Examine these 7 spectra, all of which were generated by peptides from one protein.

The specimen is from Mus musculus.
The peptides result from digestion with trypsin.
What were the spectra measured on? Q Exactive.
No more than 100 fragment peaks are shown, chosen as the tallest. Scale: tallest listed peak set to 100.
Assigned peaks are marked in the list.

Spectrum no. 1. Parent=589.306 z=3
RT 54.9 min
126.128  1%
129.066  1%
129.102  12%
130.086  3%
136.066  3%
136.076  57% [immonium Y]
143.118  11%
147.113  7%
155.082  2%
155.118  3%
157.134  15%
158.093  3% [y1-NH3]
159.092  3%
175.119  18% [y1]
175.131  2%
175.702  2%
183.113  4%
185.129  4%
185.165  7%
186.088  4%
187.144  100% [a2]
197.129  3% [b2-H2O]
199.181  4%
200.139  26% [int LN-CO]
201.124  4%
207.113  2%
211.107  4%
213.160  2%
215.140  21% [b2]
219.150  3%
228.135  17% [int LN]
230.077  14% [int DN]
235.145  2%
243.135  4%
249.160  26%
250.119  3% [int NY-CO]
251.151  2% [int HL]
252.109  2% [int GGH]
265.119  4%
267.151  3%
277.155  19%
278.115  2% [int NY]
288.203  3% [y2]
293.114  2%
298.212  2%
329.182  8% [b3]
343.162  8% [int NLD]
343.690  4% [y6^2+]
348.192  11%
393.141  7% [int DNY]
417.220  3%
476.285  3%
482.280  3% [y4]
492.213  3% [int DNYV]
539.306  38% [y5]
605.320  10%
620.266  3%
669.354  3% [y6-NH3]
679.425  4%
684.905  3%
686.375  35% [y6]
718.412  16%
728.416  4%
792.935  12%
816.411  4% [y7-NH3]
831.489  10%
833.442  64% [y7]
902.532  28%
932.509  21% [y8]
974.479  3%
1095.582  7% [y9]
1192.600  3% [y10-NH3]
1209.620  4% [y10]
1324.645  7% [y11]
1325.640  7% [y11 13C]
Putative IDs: {"TLNLDNYVFFGGHLR": "near certain"}

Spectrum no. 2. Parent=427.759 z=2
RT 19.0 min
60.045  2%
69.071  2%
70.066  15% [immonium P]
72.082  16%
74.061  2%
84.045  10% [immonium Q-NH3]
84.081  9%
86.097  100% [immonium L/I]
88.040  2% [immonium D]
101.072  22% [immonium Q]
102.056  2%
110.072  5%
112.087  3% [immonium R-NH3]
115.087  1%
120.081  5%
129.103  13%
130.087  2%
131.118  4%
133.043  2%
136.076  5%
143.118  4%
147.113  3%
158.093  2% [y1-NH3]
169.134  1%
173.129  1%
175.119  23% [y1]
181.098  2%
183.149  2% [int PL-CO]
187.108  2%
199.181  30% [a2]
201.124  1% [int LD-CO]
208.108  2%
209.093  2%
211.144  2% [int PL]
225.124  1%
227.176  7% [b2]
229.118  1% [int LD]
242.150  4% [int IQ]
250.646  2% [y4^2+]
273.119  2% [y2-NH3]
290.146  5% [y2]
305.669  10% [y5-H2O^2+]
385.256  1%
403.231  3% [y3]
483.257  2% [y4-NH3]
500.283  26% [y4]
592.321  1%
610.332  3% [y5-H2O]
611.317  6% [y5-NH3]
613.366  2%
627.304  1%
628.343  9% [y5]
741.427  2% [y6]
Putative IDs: {"IIQPLDR": "near certain"}

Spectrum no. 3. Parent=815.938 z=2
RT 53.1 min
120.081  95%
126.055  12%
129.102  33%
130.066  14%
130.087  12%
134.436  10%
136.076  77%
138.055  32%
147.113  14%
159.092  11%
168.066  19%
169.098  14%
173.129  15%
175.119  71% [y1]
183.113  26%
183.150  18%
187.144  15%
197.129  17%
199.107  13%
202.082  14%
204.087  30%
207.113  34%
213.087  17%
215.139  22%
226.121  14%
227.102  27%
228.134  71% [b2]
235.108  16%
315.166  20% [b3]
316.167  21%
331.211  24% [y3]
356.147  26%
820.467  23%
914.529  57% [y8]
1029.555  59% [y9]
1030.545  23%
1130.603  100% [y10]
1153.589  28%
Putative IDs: {"INSSVTDVEEIIGVR": "near certain"}

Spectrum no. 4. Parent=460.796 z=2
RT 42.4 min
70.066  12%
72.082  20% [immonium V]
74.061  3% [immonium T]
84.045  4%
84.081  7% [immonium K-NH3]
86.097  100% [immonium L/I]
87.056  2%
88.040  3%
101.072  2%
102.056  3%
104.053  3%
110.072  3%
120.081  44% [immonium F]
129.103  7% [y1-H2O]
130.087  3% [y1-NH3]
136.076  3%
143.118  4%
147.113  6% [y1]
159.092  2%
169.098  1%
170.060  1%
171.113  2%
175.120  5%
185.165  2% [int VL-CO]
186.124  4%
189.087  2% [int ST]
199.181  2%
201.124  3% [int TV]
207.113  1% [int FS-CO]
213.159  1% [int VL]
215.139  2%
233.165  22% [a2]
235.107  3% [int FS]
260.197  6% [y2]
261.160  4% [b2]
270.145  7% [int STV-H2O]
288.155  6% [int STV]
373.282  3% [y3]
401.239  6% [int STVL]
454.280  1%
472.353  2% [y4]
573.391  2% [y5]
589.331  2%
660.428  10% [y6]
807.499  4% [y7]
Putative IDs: {"LFSTVLLK": "near certain"}

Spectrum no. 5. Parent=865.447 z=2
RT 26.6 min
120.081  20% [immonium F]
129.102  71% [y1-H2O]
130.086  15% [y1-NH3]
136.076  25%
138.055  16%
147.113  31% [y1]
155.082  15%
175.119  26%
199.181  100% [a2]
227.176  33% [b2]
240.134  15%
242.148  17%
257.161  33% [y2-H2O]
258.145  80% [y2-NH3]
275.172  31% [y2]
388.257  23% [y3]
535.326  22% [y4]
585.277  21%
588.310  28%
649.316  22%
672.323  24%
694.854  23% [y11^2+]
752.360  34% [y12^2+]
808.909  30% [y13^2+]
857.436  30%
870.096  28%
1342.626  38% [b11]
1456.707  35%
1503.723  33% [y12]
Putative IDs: {"ILDENDNRPQFLQK": "near certain"}

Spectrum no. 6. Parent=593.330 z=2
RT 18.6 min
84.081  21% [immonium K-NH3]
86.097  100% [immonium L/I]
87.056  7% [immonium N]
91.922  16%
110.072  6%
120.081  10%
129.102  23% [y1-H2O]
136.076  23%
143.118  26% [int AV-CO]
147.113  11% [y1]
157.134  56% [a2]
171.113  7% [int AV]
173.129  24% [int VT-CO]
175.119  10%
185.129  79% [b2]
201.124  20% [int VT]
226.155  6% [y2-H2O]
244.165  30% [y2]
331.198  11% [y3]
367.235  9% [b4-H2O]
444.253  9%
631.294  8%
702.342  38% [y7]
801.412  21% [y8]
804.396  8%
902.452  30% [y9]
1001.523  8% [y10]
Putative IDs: {"IAVTVADNASPK": "near certain"}

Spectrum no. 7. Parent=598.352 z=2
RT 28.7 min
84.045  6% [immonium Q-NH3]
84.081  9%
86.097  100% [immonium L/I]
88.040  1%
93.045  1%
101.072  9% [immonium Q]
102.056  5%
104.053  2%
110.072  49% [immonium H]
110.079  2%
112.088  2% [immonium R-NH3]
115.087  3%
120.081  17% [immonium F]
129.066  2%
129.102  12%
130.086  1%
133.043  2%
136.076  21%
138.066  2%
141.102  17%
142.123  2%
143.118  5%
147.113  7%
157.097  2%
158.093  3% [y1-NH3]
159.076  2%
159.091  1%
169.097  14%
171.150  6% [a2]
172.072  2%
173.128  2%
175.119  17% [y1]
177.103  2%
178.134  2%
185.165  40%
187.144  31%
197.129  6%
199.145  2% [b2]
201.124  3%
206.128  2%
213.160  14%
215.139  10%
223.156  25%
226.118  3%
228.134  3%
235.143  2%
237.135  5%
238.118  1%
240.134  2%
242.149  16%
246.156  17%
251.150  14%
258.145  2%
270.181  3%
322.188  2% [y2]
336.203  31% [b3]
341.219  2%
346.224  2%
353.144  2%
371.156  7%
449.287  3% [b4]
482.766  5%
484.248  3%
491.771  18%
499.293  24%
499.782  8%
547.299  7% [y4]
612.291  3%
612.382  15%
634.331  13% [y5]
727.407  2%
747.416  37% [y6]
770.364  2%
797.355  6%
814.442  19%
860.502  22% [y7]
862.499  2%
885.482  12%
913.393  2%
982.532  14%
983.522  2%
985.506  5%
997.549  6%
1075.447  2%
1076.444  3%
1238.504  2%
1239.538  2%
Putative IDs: {"VVHIISPQFR": "near certain"}

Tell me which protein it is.
FAT atypical cadherin 1 (Fat1, A0A1L1SQU7).